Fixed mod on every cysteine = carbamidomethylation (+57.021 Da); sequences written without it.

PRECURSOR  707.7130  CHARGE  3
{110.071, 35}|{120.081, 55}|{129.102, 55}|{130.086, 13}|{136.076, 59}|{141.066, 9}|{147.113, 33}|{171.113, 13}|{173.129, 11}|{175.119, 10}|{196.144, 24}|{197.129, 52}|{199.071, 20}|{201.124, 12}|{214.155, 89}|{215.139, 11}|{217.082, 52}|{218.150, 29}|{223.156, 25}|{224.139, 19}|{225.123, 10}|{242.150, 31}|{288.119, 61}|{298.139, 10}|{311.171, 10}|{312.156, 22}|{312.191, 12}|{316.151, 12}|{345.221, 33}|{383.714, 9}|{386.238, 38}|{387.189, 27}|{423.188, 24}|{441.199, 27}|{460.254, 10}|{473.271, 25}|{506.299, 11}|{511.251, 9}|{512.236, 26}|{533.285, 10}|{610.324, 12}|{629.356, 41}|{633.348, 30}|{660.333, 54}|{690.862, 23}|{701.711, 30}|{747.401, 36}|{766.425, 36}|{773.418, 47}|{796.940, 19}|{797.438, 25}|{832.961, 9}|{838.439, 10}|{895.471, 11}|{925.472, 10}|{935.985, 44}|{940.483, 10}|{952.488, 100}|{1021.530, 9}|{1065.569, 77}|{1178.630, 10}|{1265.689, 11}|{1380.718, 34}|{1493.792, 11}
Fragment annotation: 147.113 (y1); 218.150 (y2); 386.238 (y4); 473.271 (y5); 629.356 (y7); 766.425 (y8); 383.714 (y8(2+)); 895.471 (y9); 952.488 (y10); 1065.569 (y11); 533.285 (y11(2+)); 1265.689 (y13); 633.348 (y13(2+)); 1380.718 (y14); 690.862 (y14(2+)); 1493.792 (y15); 747.401 (y15(2+)); 796.940 (y16(2+)); 940.483 (y19(2+)); 242.150 (b2); 129.102 (y1-18); 130.086 (y1-17); 201.124 (y2-17); 224.139 (b2-18); 225.123 (b2-17); 311.171 (b3-18); 312.156 (b3-17); 441.199 (b4-17); 511.251 (b5-18); 512.236 (b5-17); 610.324 (b6-18); 838.439 (b8-18); 925.472 (b9-18); 214.155 (a2); 701.711 (p-18(3+)); 171.113 (int(AV)); 199.071 (int(SE-18)); 217.082 (int(SE)); 288.119 (int(SEA)); 298.139 (int(LDS-18)); 316.151 (int(LDS)); 387.189 (int(SEAV)); 110.071 (immonium H); 797.438 (y16(2+) 13C)
Interpretation: QLSEAVLDSIIGEHGVSPAAK
Conf.: almost certain
Mods: none
Calculated monoisotopic mass: 2120.1113 Da
Error: +2.7 ppm
Matched intensity: 70%
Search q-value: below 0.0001
Neutral mass: 2120.117 Da

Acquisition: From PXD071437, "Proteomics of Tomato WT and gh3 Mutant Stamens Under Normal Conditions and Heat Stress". Material from Solanum lycopersicum was analysed. Sample conditions: strain: Micro-Tom; material: stamens from 10 mm floral buds. enzyme=trypsin. Instrument = Q Exactive.